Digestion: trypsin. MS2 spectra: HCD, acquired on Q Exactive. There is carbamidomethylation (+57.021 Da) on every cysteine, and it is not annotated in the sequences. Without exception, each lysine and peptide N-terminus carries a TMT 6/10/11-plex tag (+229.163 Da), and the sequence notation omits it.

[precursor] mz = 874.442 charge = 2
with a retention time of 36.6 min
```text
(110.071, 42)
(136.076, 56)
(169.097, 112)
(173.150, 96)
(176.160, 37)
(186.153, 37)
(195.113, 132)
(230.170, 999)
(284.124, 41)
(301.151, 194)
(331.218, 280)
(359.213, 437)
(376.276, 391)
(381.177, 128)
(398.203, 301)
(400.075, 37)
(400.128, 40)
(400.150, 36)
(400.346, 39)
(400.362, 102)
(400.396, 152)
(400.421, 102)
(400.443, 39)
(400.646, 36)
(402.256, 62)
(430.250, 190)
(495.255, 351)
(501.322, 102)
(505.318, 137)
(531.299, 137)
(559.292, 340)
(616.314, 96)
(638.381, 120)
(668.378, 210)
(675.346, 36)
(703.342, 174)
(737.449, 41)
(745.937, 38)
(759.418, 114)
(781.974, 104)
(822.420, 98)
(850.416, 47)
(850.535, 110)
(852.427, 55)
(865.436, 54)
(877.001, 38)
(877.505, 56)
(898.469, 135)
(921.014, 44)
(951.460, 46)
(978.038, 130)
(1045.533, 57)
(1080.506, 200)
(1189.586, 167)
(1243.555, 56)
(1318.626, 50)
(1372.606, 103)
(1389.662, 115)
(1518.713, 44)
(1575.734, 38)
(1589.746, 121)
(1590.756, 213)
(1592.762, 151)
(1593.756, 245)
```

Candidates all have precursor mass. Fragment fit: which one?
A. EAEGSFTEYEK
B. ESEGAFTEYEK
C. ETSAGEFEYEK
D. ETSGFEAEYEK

Selected: A, EAEGSFTEYEK. Count of matched b and y ions: 18 for A, 13 for B, 10 for C and 9 for D.

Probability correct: 99%
Peak labels: 136.08 (Imm-Y), 230.17 (intact tag), 331.22 (a1), 359.21 (b1), 376.28 (y1), 402.26 (a2), 430.25 (b2), 505.32 (y2), 531.30 (a3), 559.29 (b3), 616.31 (b4), 668.38 (y3), 675.35 (a5), 703.34 (b5), 822.42 (a6), 850.42 (b6), 865.44 (p-H2O²⁺), 898.47 (y5), 951.46 (b7), 1045.53 (y6), 1080.51 (b8), 1189.59 (y8), 1243.56 (b9), 1318.63 (y9), 1372.61 (b10), 1389.66 (y10)